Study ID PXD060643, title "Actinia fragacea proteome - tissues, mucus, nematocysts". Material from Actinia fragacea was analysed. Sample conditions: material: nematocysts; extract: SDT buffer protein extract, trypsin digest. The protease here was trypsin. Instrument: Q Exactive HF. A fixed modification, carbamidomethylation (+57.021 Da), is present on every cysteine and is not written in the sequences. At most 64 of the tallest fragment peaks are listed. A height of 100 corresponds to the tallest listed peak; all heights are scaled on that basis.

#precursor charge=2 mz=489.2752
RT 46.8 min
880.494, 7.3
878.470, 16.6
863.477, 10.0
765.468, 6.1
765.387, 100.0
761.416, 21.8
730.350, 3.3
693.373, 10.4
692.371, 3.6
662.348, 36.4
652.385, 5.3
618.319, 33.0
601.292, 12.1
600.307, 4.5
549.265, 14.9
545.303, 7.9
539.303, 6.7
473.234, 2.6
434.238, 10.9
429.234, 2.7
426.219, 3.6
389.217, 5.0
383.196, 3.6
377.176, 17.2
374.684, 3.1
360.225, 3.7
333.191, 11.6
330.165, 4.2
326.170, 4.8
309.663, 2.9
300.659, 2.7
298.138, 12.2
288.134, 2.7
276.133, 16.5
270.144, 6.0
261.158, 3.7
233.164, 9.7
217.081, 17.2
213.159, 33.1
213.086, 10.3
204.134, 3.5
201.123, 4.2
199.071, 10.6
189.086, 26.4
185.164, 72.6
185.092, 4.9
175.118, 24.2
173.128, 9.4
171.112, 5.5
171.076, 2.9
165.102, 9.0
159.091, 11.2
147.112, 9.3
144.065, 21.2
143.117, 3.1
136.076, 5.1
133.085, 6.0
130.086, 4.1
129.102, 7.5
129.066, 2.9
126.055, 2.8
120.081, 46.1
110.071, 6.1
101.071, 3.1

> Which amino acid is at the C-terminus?
That is arginine (R).

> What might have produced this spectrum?
VLFQLSDR
Probability: 0.95
Other candidates: none in contention

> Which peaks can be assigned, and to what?
101.071 immonium Q; 120.081 immonium F; 173.128 LS-CO internal; 175.118 y1; 185.164 a2; 201.123 LS internal; 213.159 b2; 233.164 LF-CO internal; 261.158 LF internal; 276.133 FQ internal; 300.659 y5-H2O++; 309.663 y5++; 360.225 b3; 374.684 y6-NH3++; 377.176 y3; 383.196 y6++; 389.217 LFQ internal; 473.234 y4-NH3; 600.307 y5-H2O; 601.292 y5-NH3; 618.319 y5; 765.387 y6; 878.470 y7

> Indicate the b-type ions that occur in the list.
b2 and b3.

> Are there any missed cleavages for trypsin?
It has none.

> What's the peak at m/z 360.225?
m/z 360.225: b3, the first 3 residues (VLF), charge 1+.

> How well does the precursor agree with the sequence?
Taking 489.2744 as the calculated m/z, the error equals +1.7 ppm.